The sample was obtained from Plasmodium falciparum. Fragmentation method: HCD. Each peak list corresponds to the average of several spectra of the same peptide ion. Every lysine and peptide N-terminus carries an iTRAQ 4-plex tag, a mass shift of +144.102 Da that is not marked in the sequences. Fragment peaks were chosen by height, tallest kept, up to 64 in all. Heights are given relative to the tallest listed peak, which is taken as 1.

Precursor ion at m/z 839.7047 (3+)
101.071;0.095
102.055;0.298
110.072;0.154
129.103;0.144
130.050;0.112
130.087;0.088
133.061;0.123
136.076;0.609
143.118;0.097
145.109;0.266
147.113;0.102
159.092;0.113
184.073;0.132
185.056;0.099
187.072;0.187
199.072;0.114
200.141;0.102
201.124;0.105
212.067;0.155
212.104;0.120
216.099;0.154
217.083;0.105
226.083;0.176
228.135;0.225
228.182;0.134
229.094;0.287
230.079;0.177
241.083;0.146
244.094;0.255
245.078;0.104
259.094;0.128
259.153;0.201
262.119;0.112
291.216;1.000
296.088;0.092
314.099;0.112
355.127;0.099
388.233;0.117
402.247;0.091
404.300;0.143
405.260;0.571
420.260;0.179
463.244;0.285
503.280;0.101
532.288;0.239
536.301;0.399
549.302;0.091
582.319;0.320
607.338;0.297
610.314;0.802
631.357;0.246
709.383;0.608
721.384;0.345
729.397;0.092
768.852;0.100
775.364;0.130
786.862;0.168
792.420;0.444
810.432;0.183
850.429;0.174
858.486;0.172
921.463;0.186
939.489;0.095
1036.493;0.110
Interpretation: NFGFVTFNNS[Phospho]EDAENAMNK, probability 0.90; or NFGFVT[Phospho]FNNSEDAENAMNK, probability 0.10
Formula: C100[13C]6H158N27[15N]2O38PS
Monoisotopic mass: 2516.0923 Da
Share of listed intensity explained: 61%
Bonds covered: 13 of 18
Stretches of unproven order: F2-G3, F7-E11
Annotated peaks, assuming the first: 102.055 [immonium E]; 145.109 [cleaved tag]; 187.072 [internal-DA]; 201.124 [internal-VT]; 216.099 [internal-EN-CO]; 217.083 [internal-ED-CO]; 226.083 [internal-EN-H2O]; 229.094 [internal-NN]; 244.094 [internal-EN]; 245.078 [internal-ED]; 259.153 [b1+]; 262.119 [internal-FN]; 291.216 [y1+]; 388.233 [y2-NH3+]; 405.260 [y2+]; 463.244 [b3+]; 536.301 [y3+]; 582.319 [a4+]; 607.338 [y4+]; 610.314 [b4+]; 709.383 [b5+]; 721.384 [y5+]; 792.420 [b6-H2O+]; 810.432 [b6+]; 850.429 [y6+]; 921.463 [y7+]; 939.489 [b7-H2O+]; 1036.493 [y8+]